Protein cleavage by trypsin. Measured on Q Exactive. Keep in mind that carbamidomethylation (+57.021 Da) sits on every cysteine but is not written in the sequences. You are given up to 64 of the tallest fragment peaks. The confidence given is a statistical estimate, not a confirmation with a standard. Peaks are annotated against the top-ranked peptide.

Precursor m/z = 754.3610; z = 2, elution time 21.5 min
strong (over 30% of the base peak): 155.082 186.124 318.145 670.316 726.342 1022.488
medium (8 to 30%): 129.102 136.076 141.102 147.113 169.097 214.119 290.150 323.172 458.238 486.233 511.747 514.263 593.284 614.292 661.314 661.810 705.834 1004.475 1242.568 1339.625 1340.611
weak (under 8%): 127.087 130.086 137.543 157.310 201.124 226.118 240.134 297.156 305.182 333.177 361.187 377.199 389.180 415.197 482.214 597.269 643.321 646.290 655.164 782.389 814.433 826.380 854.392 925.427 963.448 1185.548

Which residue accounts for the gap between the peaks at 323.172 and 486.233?
The difference is 163.061, which corresponds to tyrosine (Y), residue mass 163.063.

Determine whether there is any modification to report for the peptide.
No modifications to list.

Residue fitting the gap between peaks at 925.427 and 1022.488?
The distance between the peaks is 97.061, which fits the residue mass of proline (P), 97.053.

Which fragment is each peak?
127.087 PG-CO internal | 129.102 y1-H2O | 130.086 y1-NH3 | 136.076 Y immonium | 141.102 a2 | 147.113 y1 | 155.082 PG internal | 169.097 b2 | 226.118 QP internal | 297.156 PAQ internal | 318.145 PGY internal | 323.172 b4 | 377.199 y3 | 389.180 APGY internal | 415.197 PGYP internal | 458.238 a5 | 486.233 b5 | 511.747 y9^2 | 514.263 y4 | 593.284 y10^2 | 614.292 PGYPAQ internal | 646.290 PAQPDH internal | 661.314 y12-H2O^2 | 661.810 y12-NH3^2 | 670.316 y12^2 | 705.834 y13^2 | 726.342 y6 | 782.389 b8 | 854.392 y7 | 925.427 y8 | 1004.475 y9-H2O | 1022.488 y9 | 1185.548 y10 | 1242.568 y11 | 1339.625 y12

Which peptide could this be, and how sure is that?
PAPGYPAQPDHTEK (near certain)

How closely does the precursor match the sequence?
m/z (calc) = 754.3624; error = -1.9 ppm.

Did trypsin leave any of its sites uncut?
No.

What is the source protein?
Methionine synthase (metH, A0A9W6GR65, Methylocystis echinoides), residues 1142 to 1155; number of other genes with the same peptide: 2.

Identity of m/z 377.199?
The ion observed at m/z 377.199 is y3. It represents the last 3 residues (TEK), charge 1+.